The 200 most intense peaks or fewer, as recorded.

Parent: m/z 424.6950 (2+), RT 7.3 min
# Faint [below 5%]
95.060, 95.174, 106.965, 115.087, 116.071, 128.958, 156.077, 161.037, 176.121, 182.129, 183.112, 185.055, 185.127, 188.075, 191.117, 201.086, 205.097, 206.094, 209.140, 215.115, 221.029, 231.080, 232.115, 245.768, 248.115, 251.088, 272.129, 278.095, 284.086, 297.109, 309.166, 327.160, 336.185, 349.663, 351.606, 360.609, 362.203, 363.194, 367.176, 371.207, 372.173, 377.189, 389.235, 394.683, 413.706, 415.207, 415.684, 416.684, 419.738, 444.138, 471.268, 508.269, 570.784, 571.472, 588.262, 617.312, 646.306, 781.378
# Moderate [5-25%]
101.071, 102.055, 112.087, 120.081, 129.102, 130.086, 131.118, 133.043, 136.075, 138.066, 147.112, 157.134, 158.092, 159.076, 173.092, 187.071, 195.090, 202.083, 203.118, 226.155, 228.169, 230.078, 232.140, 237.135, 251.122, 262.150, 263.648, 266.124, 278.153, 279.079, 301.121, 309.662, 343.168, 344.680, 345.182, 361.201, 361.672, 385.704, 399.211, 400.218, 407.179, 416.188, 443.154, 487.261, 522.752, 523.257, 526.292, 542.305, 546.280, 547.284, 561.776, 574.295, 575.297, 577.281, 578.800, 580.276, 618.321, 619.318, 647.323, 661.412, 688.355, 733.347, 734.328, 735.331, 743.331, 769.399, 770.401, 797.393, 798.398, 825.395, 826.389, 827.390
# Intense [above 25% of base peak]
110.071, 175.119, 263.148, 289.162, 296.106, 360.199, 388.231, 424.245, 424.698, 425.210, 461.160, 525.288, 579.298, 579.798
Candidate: C[Carbamidomethyl]YHVGGR
Confidence: firm
Elemental formula: C35H53N13O10S
Calculated monoisotopic mass: 847.3759 Da
Bond coverage: 6 of 6
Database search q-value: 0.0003
Observed mass: 847.375 Da
Residues whose order the peaks leave open: none
Matched peaks: {"525.288": "y5", "388.231": "y4", "263.148": "y5(2+)", "296.106": "a2", "289.162": "y3", "110.071": "imm. H", "175.119": "y1", "424.698": "precursor(2+)", "461.160": "b3", "133.043": "a1", "232.140": "y2", "344.680": "y6(2+)", "136.075": "imm. Y", "158.092": "y1-17", "526.292": "y5 isotope", "688.355": "y6", "345.182": "y6(2+) isotope", "263.648": "y5(2+) isotope", "443.154": "b3-18", "112.087": "imm. R-17", "389.235": "y4 isotope", "215.115": "y2-17", "297.109": "a2 isotope", "371.207": "y4-17", "176.121": "y1 isotope"}

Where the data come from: Source organism: Equus caballus. Ejaculates separated into seminal plasma and sperm pellet; proteins digested and analysed by Vanquish nanoLC with Orbitrap Exploris 240 in DDA mode; Sequest HT search against horse UniProt proteome, 1% FDR. Sample details: material: seminal plasma. Digestion of the proteins employed trypsin. Fragmentation technique: HCD.